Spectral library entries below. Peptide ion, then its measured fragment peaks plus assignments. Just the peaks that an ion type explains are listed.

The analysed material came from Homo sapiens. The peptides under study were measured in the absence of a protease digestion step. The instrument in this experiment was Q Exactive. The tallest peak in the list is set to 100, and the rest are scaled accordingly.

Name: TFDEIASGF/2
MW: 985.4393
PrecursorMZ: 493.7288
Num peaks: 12
166.086 100 y1
221.128 37 a2
223.108 38 y2
249.123 14 b2
310.140 7 y3
346.139 4 b3-H2O
358.161 10 int(DEI)
364.150 20 b3
392.147 8 int(FDE)
475.186 5 b4-H2O
605.293 9 y6-H2O
606.277 8 b5
Conf.: very strong, 98%

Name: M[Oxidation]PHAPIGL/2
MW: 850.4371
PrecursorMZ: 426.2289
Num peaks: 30
132.102 68 y1
171.113 8 y2-H2O
181.109 7 int(HA-CO)
183.149 13 int(PI-CO)
189.123 100 y2
209.103 61 int(HA)
211.144 3 int(PI)
235.119 7 int(PH)
245.096 4 b2
268.166 3 int(PIG)
306.156 6 int(PHA)
364.143 24 b3-H2O
382.155 16 b3
389.193 16 b4-CH4SO
399.261 4 y4
419.240 60 int(HAPI)
435.182 11 b4-H2O
453.191 85 b4
486.243 8 b5-CH4SO
516.293 2 int(PHAPI)
550.244 44 b5
573.315 6 int(PHAPIG)
599.330 20 b6-CH4SO
635.332 65 a6
645.318 6 b6-H2O
656.351 22 b7-CH4SO
663.328 49 b6
692.350 5 a7
702.341 4 b7-H2O
720.348 46 b7
Conf.: very strong, 99%

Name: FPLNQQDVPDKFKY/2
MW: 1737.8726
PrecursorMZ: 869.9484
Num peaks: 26
120.080 7 F immonium
217.134 15 a2
245.130 18 b2
276.171 16 int(KF)
310.177 21 y2
325.188 5 int(PLN)
341.182 15 int(PDK)
358.212 5 b3
457.244 6 y3
488.250 13 int(PDKF)
585.338 11 y4
616.344 21 int(PDKFK)
683.338 6 y5-NH3
696.332 7 int(PLNQQD)
711.348 7 b6-NH3
797.419 70 y6
843.400 29 b7
896.479 17 y7
925.447 12 b8-NH3
942.463 24 b8
1011.517 13 y8
1154.545 11 b10
1282.627 10 b11
1557.797 31 b13
1591.812 29 y13
1738.879 100 prec
Conf.: very strong, 99%